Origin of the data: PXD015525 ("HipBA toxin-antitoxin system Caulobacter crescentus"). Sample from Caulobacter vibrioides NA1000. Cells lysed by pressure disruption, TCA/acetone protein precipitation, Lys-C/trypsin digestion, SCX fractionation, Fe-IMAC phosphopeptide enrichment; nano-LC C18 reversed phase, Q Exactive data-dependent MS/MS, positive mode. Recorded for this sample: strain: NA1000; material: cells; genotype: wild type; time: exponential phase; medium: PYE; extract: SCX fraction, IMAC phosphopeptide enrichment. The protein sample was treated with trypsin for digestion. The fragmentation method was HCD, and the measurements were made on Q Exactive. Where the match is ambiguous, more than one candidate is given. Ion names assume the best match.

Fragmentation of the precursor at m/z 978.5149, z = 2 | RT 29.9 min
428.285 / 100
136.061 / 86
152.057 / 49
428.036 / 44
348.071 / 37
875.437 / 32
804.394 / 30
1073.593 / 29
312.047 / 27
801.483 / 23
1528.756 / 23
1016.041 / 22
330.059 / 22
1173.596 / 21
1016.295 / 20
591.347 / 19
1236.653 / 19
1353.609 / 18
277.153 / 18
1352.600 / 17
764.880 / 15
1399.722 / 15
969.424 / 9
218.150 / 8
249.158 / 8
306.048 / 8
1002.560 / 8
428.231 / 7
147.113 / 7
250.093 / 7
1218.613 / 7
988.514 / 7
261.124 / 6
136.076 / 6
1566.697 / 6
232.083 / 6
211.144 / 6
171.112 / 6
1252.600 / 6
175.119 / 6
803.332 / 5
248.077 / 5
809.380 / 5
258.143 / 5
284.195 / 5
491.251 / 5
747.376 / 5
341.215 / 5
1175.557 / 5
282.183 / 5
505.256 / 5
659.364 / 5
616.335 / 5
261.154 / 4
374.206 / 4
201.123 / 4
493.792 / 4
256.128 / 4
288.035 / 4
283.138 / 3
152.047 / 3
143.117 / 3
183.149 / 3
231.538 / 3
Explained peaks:
m/z 136.076: immonium Y
m/z 143.117: a2
m/z 147.113: y1
m/z 171.112: b2
m/z 201.123: y2-NH3
m/z 218.150: y2
m/z 258.143: int LGS
m/z 282.183: int PLA
m/z 284.195: b3
m/z 341.215: b4
m/z 374.206: int PLY
m/z 428.285: y4
m/z 591.347: y5
m/z 764.880: y13²⁺
m/z 801.483: y7
m/z 1002.560: y9
m/z 1073.593: y10
m/z 1236.653: y11
m/z 1399.722: y12
Interpretation: GLLGSEYYASNPLYPLAK (0.90)
Mods: none
Precursor mass error: +5.7 ppm
Share of listed intensity explained: 31%
Protein match: M28-family zinc peptidase (CCNA_03205, A0A0H3CE84)
Taxon: Caulobacter vibrioides